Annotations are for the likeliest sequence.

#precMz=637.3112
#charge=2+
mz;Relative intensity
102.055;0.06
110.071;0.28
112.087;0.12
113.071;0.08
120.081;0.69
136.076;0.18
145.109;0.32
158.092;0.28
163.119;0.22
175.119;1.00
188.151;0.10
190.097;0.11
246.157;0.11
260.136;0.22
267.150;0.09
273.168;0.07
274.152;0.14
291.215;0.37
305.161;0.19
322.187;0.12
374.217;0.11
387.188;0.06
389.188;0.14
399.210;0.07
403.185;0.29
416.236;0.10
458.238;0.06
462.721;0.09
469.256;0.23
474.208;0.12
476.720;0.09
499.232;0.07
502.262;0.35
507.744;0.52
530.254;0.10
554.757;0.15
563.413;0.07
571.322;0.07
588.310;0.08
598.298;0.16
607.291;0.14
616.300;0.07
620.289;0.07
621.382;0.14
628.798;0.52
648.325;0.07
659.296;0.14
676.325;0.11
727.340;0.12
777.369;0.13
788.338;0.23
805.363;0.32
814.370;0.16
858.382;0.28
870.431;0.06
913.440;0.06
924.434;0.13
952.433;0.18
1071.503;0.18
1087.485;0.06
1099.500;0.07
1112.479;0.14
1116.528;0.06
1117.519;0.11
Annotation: 102.055 -> imm. E; 112.087 -> imm. R-NH3; 120.081 -> imm. F; 145.109 -> tag ion; 158.092 -> y1-NH3; 175.119 -> y1; 260.136 -> b1; 305.161 -> y2-NH3; 322.187 -> y2; 399.210 -> b2-NH3; 403.185 -> b5^2; 416.236 -> b2; 469.256 -> y3; 476.720 -> b6^2; 499.232 -> y7-NH3^2; 507.744 -> y7^2; 530.254 -> b3-NH3; 598.298 -> y4; 628.798 -> precursor-NH3^2; 648.325 -> a4; 659.296 -> b4-NH3; 676.325 -> b4; 727.340 -> y5; 777.369 -> a5; 788.338 -> b5-NH3; 805.363 -> b5; 858.382 -> y6; 924.434 -> a6; 952.433 -> b6; 1071.503 -> a7; 1099.500 -> b7
Candidates, best first:
1) (itraq4)-DRMEEFFR - confident, 99%
Molecular formula: C53[13C]3H84N15[15N]O16S
Calculated mass: 1272.6043 Da
Precursor error: +2.8 ppm
Bonds covered: 7 of 7
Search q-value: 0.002
Source protein: Zona pellucida-binding protein 2 (Zpbp2, Q6X786)
Location: 238-245
Measured neutral mass: 1272.608 Da
Order not fixed by the main ion series: none

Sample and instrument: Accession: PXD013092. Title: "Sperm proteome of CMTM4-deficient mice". Species of origin: Mus musculus. The sample: material: sperm; itraq mix: Cmtm4 knockout and wild type. Digest: trypsin. These spectra were measured on Q Exactive.